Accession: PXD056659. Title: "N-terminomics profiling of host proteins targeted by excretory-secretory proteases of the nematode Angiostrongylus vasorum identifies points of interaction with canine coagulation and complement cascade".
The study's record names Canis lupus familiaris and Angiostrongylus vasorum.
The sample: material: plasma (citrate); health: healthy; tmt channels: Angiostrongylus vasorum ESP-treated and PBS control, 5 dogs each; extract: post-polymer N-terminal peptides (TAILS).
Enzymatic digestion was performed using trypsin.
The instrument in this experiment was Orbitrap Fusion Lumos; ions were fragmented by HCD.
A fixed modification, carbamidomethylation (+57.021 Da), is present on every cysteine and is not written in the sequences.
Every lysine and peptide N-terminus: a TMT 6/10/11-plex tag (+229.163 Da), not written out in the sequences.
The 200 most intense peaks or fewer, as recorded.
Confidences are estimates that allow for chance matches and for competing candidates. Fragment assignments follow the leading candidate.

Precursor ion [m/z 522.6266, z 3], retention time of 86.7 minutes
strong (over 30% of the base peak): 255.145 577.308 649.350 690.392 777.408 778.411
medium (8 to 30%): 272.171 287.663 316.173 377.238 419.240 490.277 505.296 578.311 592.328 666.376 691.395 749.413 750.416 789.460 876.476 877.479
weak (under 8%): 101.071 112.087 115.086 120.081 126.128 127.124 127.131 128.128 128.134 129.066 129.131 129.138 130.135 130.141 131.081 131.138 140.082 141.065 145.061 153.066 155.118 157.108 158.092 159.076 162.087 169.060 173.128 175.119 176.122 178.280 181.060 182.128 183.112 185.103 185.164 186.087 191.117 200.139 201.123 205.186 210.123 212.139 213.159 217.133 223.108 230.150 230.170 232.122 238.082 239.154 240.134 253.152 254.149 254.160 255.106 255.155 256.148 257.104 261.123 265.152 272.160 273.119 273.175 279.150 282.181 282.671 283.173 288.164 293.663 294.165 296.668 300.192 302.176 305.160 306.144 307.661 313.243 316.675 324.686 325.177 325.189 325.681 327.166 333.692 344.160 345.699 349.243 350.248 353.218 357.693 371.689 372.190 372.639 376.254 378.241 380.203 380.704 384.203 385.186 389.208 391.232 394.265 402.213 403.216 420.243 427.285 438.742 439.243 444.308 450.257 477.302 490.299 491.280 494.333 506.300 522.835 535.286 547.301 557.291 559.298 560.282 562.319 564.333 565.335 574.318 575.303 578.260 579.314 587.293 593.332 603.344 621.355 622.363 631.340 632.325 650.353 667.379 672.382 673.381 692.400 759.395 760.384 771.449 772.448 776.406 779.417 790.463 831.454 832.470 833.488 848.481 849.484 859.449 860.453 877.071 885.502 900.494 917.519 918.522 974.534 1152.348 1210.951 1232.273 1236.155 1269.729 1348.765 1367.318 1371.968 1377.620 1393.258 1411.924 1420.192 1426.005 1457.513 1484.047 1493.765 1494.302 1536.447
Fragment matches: 175.119 -> y1, 272.171 -> y2, 419.240 -> y3, 210.123 -> y3++, 490.277 -> y4, 577.308 -> y5, 690.392 -> y6, 345.699 -> y6++, 789.460 -> y7, 917.519 -> y8, 974.534 -> y9, 377.238 -> b1, 505.296 -> b2, 592.328 -> b3, 649.350 -> b4, 777.408 -> b5, 876.476 -> b6, 157.108 -> y1-H2O, 158.092 -> y1-NH3, 254.160 -> y2-H2O, 255.145 -> y2-NH3, 402.213 -> y3-NH3, 559.298 -> y5-H2O, 560.282 -> y5-NH3, 672.382 -> y6-H2O, 771.449 -> y7-H2O, 900.494 -> y8-NH3, 450.257 -> y8-H2O++, 574.318 -> b3-H2O, 575.303 -> b3-NH3, 631.340 -> b4-H2O, 632.325 -> b4-NH3, 759.395 -> b5-H2O, 760.384 -> b5-NH3, 859.449 -> b6-NH3, 349.243 -> a1, 477.302 -> a2, 564.333 -> a3, 621.355 -> a4, 749.413 -> a5, 848.481 -> a6, 131.081 -> internal-SA-CO, 141.065 -> internal-SA-H2O, 145.061 -> internal-SG, 159.076 -> internal-SA, 173.128 -> internal-LS-CO, 183.112 -> internal-LS-H2O, 185.164 -> internal-VL-CO, 186.087 -> internal-GQ, 201.123 -> internal-LS, 213.159 -> internal-VL, 254.149 -> internal-LSA-H2O, 272.160 -> internal-LSA, 273.119 -> internal-QSG, 282.181 -> internal-VLS-H2O, 300.192 -> internal-VLS, 306.144 -> internal-SAF, 101.071 -> imm. Q, 112.087 -> imm. R-NH3, 120.081 -> imm. F, 230.170 -> tag ion, 126.128 -> reporter, 127.124 -> reporter, 127.131 -> reporter, 128.128 -> reporter, 128.134 -> reporter, 129.131 -> reporter, 129.138 -> reporter, 130.135 -> reporter, 130.141 -> reporter, 131.138 -> reporter, 176.122 -> y1 iso1, 256.148 -> y2-NH3 iso1, 273.175 -> y2 iso1, 350.248 -> a1 iso1, 378.241 -> b1 iso1, 403.216 -> y3-NH3 iso1, 420.243 -> y3 iso1, 491.280 -> y4 iso1, 506.300 -> b2 iso1, 565.335 -> a3 iso1, 578.311 -> y5 iso1, 579.314 -> y5 iso2, 593.332 -> b3 iso1, 622.363 -> a4 iso1, 650.353 -> b4 iso1, 673.381 -> y6-H2O iso1, 691.395 -> y6 iso1, 692.400 -> y6 iso2, 750.416 -> a5 iso1, 772.448 -> y7-H2O iso1, 778.411 -> b5 iso1, 779.417 -> b5 iso2, 790.463 -> y7 iso1, 849.484 -> a6 iso1, 860.453 -> b6-NH3 iso1, 877.479 -> b6 iso1, 918.522 -> y8 iso1
Leading candidate: FQSGQVLSAFPR
Estimated confidence: 99%
Modified residues: only the fixed ones | Calculated monoisotopic mass: 1564.8565 Da | Error: +1.0 ppm | Share of listed intensity explained: 81% | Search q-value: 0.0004 | Cleavage: one end was not made by the enzyme | Order taken from the database: none